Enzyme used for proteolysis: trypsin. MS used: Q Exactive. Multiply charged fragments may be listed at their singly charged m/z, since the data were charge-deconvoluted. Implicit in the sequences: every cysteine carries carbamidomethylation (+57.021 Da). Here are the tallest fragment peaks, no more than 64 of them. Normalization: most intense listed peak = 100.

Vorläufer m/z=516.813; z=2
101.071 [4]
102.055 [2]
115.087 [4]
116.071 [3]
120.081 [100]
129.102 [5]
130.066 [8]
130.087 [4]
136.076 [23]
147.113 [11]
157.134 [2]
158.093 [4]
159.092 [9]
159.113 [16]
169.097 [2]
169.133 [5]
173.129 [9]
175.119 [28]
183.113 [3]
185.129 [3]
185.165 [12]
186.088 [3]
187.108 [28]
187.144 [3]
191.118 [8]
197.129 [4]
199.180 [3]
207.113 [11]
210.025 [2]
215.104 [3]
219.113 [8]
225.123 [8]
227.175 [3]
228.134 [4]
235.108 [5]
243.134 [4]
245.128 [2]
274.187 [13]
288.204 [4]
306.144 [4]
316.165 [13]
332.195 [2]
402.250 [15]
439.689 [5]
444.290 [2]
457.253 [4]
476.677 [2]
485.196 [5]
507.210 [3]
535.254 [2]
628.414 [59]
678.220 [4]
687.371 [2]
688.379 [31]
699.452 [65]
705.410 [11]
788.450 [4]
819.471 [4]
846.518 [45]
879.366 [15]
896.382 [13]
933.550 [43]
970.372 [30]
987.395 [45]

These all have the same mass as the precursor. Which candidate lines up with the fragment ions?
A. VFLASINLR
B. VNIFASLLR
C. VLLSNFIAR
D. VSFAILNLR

Answer: D
Match counts for b and y ions: 4 for A, 3 for B, 2 for C and 8 for D.

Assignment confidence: very high, 99%
Ion assignments:
mz,ion
175.12,y1
288.20,y2
402.25,y3
628.41,y5
699.45,y6
846.52,y7
933.55,y8
187.11,b2
158.09,y1-NH3
169.10,b2-H2O
316.17,b3-H2O
159.11,a2
157.13,internal AI-CO
185.13,internal AI
191.12,internal FA-CO
199.18,internal IL-CO
207.11,internal SF-CO
219.11,internal FA
227.18,internal IL
228.13,internal LN
235.11,internal SF
306.14,internal SFA
332.20,internal FAI
120.08,immonium F